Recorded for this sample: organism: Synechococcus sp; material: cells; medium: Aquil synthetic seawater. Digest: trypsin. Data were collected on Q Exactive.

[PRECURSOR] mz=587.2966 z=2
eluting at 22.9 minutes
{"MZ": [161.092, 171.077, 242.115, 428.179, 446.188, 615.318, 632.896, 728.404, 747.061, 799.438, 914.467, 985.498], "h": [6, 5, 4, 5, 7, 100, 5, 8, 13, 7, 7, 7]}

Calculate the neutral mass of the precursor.
It comes to 1172.579 Da, via (m/z − 1.00728) × 2.

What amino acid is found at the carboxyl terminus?
R = arginine.

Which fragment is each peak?
161.092 a2, 171.077 b2-H2O, 242.115 b3-H2O, 428.179 b5-H2O, 446.188 b5, 615.318 y5, 728.404 y6, 799.438 y7, 914.467 y8, 985.498 y9

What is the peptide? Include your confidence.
{"TSADAIPQQSR": 0.99}

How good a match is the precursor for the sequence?
Error +0.1 ppm vs. calculated m/z 587.2966.